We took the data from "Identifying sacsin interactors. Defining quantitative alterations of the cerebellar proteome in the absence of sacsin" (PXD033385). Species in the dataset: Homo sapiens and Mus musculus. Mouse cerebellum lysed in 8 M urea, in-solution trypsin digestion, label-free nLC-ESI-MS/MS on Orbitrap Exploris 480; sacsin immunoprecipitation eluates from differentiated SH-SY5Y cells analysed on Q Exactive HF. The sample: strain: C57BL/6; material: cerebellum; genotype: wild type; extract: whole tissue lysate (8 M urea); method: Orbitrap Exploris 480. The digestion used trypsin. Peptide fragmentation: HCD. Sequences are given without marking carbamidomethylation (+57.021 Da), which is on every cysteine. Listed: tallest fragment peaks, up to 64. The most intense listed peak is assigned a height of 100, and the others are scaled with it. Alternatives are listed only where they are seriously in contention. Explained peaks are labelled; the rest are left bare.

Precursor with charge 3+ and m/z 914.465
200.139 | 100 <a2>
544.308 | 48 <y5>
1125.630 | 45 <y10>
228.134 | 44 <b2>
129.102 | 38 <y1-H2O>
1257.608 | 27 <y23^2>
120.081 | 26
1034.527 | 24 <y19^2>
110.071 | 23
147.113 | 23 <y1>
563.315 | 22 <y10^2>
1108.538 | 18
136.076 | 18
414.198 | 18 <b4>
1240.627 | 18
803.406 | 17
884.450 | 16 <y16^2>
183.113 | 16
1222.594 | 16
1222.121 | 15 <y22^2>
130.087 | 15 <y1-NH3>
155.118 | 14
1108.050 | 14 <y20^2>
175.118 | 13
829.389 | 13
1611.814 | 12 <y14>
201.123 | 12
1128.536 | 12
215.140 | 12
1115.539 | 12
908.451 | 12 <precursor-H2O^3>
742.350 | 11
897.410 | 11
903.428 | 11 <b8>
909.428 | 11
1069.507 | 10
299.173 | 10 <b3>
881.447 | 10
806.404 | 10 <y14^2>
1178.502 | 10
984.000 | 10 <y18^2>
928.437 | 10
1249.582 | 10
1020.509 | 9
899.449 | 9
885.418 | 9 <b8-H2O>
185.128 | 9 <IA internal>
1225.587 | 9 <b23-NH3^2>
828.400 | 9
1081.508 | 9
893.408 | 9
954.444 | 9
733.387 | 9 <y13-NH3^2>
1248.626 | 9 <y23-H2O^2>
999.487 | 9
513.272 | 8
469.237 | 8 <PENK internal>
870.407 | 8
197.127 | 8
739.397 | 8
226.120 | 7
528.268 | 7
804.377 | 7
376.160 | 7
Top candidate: NIADLM[+15.9949]TQAGVEELDPENKIPTAQK, 90%
Theoretical neutral mass: 2740.3589 Da; Intensity explained: 56%; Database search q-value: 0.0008; Source protein: Heat shock factor-binding protein 1 (Hsbp1, Q9CQZ1); Protein positions: 51-75; Taxon: Mus musculus; Precursor neutral mass: 2740.373 Da